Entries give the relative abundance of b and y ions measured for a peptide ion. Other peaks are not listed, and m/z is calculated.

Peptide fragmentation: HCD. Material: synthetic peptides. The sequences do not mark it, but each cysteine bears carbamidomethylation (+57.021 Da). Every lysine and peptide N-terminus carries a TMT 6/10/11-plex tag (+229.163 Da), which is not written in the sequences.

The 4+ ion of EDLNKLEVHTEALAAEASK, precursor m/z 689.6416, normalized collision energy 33
232.158 3 y2^2
359.213 3 b1
376.276 27 y1
463.308 54 y2
474.240 12 b2
512.964 28 b9^3
529.816 16 b5^2
534.345 59 y3
546.647 31 b10^3
586.358 16 b6^2
589.661 67 b11^3
613.340 98 b12^3
650.879 100 b7^2
651.035 14 b13^3
663.387 43 y4
674.714 11 b14^3
698.393 4 b15^3
700.414 93 b8^2
734.425 50 y5
741.407 2 b16^3
768.943 22 b9^2
805.462 40 y6
819.467 4 b10^2
883.988 13 b11^2
918.546 9 y7
919.507 16 b12^2
976.049 4 b13^2
989.583 6 y8
1011.567 3 b14^2
1118.625 3 y9
1219.673 2 y10
1300.751 3 b7
1399.820 2 b8

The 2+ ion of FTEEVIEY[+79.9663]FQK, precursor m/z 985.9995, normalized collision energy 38
376.276 100 y1
377.239 44 b1
478.286 20 b2
504.334 26 y2
607.329 36 b3
651.403 24 y3
736.371 87 b4
835.440 54 b5
894.432 16 y4
948.524 25 b6
1023.475 11 y5
1077.567 23 b7
1136.559 19 y6
1235.627 6 y7
1320.596 5 b8

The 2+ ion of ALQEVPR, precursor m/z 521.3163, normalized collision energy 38
175.119 69 y1
272.172 75 y2
301.207 57 b1
371.240 81 y3
414.291 37 b2
500.283 9 y4
542.350 44 b3
628.341 10 y5
671.393 100 b4
741.425 16 y6
770.461 35 b5

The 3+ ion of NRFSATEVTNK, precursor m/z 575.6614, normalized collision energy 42
250.661 19 b2^2
296.187 3 y3^2
324.195 3 b3^2
344.213 6 b1
367.711 10 b4^2
376.276 56 y1
403.230 9 b5^2
453.753 17 b6^2
490.319 66 y2
500.314 5 b2
518.275 96 b7^2
567.809 18 b8^2
591.366 100 y3
618.333 8 b9^2
675.354 5 b10^2
690.435 29 y4
734.415 3 b4
805.452 4 b5
819.477 9 y5
906.500 4 b6
920.525 5 y6
1035.542 26 b7
1078.594 2 y8
1134.610 3 b8
1235.658 2 b9
1349.701 3 b10

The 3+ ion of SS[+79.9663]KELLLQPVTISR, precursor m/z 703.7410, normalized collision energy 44
175.119 100 y1
262.151 16 y2
317.202 17 b1
375.235 6 y3
476.283 20 y4
484.201 3 b2
485.754 15 b4^2
542.296 14 b5^2
575.351 8 y5
598.838 14 b6^2
655.380 14 b7^2
672.404 55 y6
719.410 4 b8^2
800.462 12 y7
913.547 16 y8
924.536 2 b12^2
1026.631 11 y9
1139.715 8 y10